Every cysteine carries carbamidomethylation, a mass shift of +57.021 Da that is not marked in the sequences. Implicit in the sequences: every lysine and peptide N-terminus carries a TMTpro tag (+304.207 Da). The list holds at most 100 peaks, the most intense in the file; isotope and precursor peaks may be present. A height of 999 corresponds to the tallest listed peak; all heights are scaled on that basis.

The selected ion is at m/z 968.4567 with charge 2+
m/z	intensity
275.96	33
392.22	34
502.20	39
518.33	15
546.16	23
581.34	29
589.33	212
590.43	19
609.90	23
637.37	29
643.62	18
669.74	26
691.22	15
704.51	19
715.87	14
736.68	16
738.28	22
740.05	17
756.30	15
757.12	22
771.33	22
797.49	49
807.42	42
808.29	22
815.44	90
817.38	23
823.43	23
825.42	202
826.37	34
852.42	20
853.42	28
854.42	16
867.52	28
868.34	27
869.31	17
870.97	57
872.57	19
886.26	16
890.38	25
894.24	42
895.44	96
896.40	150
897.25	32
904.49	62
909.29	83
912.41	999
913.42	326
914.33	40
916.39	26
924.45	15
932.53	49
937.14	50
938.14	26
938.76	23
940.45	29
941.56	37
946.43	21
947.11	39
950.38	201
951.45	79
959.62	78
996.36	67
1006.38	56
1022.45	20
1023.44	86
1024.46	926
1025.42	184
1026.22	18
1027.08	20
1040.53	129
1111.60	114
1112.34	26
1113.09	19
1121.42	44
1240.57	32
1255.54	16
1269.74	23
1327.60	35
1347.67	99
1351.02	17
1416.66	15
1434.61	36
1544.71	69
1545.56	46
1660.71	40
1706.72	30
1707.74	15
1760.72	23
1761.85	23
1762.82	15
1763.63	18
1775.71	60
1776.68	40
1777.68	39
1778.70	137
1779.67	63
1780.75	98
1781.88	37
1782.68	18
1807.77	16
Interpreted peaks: 392.22 is b1, 502.20 is y4, 581.34 is a3, 589.33 is y5, 590.43 is y5 M+1, 807.42 is b5-H2O, 808.29 is b5-H2O M+1, 815.44 is y7, 825.42 is b5, 826.37 is b5 M+1, 895.44 is y8-NH3, 896.40 is b6, 897.25 is b6 M+1, 912.41 is y8, 913.42 is y8 M+1, 959.62 is precursor-H2O^2+, 1022.45 is y9-H2O, 1023.44 is y9-NH3, 1024.46 is b7, 1025.42 is b7 M+1, 1040.53 is y9, 1111.60 is y10, 1121.42 is b8, 1240.57 is y11, 1327.60 is y12, 1347.67 is b10, 1416.66 is b11-H2O, 1434.61 is b11, 1544.71 is y14, 1545.56 is y14 M+1, 1660.71 is b13, 1761.85 is b14, 1762.82 is b14 M+1
Candidate: SGCSEAQPPESPETR
Probability correct: 0.99
Formula: C72[13C]7H127N21[15N]2O31S | Backbone bonds with an ion: 11 of 14 | Source protein: Transforming acidic coiled-coil-containing protein 3 (TACC3, Q9Y6A5) | Position in protein: 424-438 | Observed mass: 1934.899 Da

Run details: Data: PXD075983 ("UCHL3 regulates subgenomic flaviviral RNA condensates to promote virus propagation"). The sample originates from Homo sapiens. The study asks which host proteins associate with Zika virus subgenomic flaviviral RNA (sfRNA) during infection. HEK293 cells expressing a BoxB-tagged sfRNA or a control RNA motif together with the BASU biotin ligase were infected with Zika virus or mock-infected, and biotinylated proteins were captured on streptavidin and quantified by isobaric-labelled LC-MS/MS. The sample: strain: HEK293; material: streptavidin pulldown of cell lysate; extract: biotinylated proteins (BASU proximity labelling, streptavidin enrichment); mixed conditions: ZIKV sfRNA-BoxB or control RNA motif, Zika virus or mock infection. Protease for the digest: trypsin. The fragmentation method was CID, and the measurements were made on Q Exactive HF. Fragment m/z values are accurate only to about 0.5.